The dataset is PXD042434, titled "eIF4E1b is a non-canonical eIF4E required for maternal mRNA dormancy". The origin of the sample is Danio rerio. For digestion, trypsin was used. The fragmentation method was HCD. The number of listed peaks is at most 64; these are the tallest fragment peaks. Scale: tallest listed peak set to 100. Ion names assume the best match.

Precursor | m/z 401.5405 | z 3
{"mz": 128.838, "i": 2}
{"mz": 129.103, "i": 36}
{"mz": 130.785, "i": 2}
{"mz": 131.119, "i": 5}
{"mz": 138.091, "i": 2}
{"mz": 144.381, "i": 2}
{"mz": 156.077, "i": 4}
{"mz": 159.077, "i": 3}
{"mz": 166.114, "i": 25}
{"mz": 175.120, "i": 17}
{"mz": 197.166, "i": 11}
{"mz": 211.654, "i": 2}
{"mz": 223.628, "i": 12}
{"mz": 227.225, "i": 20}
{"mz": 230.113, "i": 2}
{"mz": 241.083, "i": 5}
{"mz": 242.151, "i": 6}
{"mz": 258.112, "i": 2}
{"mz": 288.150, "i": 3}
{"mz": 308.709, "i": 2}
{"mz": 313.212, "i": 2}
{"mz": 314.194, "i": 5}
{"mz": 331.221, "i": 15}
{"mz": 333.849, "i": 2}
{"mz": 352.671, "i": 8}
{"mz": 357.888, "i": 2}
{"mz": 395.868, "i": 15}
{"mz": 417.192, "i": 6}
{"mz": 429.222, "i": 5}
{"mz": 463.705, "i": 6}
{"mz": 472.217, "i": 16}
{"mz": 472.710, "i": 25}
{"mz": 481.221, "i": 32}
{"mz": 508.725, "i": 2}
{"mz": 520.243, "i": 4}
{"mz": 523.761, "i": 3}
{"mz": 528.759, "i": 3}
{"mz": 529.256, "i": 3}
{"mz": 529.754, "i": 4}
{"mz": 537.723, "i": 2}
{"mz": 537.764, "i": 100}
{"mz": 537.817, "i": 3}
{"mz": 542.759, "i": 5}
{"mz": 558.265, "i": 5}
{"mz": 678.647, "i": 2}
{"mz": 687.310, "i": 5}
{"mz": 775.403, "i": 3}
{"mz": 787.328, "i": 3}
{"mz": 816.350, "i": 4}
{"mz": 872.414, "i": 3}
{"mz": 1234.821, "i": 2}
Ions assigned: y_2^2 166.114; y_1 175.120; y_3^2 223.628; int. LQ 242.151; y_4^2 288.150; y_2-18 313.212; y_2-17 314.194; y_2 331.221; y_5^2 352.671; p-17^3 395.868; y_6^2 417.192; y_3-17 429.222; y_7-18^2 472.217; y_7-17^2 472.710; y_7^2 481.221; y_8-18^2 528.759; y_8-17^2 529.256; y_8-17^2 M+1 529.754; y_8^2 537.764; y_4-17 558.265; y_5-17 687.310; y_6-17 816.350
Peptide call: KLQEEEDRR - 90%
PTMs: none; Molecular formula: C48H83N17O19; Precursor mass error: -4.5 ppm; Explained intensity: 69%; Backbone bonds with an ion: 8 of 8; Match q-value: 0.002; Organism: Danio rerio; Precursor neutral mass: 1201.600 Da